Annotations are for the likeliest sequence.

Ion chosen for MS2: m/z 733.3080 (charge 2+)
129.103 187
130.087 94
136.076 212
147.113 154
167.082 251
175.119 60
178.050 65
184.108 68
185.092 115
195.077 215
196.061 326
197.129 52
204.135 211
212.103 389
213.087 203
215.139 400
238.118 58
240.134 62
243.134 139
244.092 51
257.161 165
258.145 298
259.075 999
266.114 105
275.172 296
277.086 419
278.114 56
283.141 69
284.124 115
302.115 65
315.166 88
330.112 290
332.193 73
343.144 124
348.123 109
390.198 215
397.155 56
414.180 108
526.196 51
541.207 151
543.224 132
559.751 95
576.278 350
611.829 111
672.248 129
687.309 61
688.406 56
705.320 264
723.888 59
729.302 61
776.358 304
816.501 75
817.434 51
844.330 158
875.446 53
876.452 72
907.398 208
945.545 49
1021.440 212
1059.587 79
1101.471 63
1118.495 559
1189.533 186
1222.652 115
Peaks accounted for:
mz,ion
147.113,y(1) +K
275.172,y(2) +Q
390.198,y(3) +D
576.278,y(4) +W
705.320,y(5) +E
776.358,y(6) +A
907.398,y(7) +M
1021.440,y(8) +N
1118.495,y(9) +P
559.751,y(9)++
1189.533,y(10) +A
277.086,b(2) +EM(+15.99)
348.123,b(3) +A
129.103,y(1)-H2O
130.087,y(1)-NH3
257.161,y(2)-H2O
258.145,y(2)-NH3
687.309,y(5)-H2O
1101.471,y(9)-NH3
213.087,b(2)-CH4SO
259.075,b(2)-H2O
284.124,b(3)-CH4SO
330.112,b(3)-H2O
541.207,b(5)-H2O
672.248,b(6)-H2O
184.108,int PN-CO
212.103,int PN
244.092,int DQ
283.141,int APN
302.115,int WD
343.144,int PNM
414.180,int APNM
543.224,int PNMAE
729.302,int PNMAEW
Candidate peptides:
- EM(+15.99)APNMAEWDQK, probability 99%
Mods: oxidation on M2 | Chemical formula: C61H92N16O22S2 | Theoretical neutral mass: 1464.6014 Da | Mass error: +0.1 ppm | Explained intensity: 67% | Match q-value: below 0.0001 | From protein: Isobutyryl-CoA dehydrogenase, mitochondrial (ACAD8, Q9UKU7) | Precursor neutral mass: 1464.601 Da

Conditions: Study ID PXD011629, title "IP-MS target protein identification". Sample conditions: material: SDS-PAGE gel band of immunoprecipitate; treatment: immunoprecipitation with monoclonal antibody; extract: antibody pull-down, in-gel digest. Cleavage enzyme: trypsin. The peptide ions were fragmented by HCD.